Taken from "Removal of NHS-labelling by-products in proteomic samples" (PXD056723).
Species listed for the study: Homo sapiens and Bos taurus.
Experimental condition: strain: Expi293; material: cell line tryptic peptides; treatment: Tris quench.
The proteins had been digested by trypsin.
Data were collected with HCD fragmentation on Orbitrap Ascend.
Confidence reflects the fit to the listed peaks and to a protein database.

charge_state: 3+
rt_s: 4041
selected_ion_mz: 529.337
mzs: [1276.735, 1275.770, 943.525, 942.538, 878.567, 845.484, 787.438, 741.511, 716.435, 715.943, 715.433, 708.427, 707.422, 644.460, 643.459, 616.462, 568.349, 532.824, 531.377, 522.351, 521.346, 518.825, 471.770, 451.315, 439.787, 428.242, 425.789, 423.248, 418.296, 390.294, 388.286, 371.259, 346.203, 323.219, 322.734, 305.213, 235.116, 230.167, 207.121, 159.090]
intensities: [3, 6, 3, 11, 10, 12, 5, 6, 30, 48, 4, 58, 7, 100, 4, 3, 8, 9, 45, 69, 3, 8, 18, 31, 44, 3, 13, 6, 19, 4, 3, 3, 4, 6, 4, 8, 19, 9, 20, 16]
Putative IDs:
1. (+304.21)-LLLPHWAK(+304.21) 99%
Modifications: a TMTpro tag on the N-terminus and a TMTpro tag on K8 | Elemental formula: C65[13C]14H126N14[15N]4O15 | Calculated mass: 1585.0001 Da | Explained intensity: 76% | Bond coverage: 7 of 7 | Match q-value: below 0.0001 | Protein match: Lysosomal acid glucosylceramidase (GBA1, P04062) | Residues the ladder does not order: none
Assigned peaks:
m/z 159.090: imm W
m/z 207.121: int. PH-CO
m/z 235.116: int. PH
m/z 305.213: tag ion
m/z 346.203: y(3)-NH3++
m/z 418.296: b(1)+
m/z 423.248: y(4)++
m/z 439.787: b(5)++
m/z 451.315: y(1)+
m/z 471.770: y(5)++
m/z 522.351: y(2)+
m/z 531.377: b(2)+
m/z 532.824: b(6)++
m/z 568.349: b(7)++
m/z 616.462: a(3)+
m/z 644.460: b(3)+
m/z 708.427: y(3)+
m/z 741.511: b(4)+
m/z 845.484: y(4)+
m/z 878.567: b(5)+
m/z 942.538: y(5)+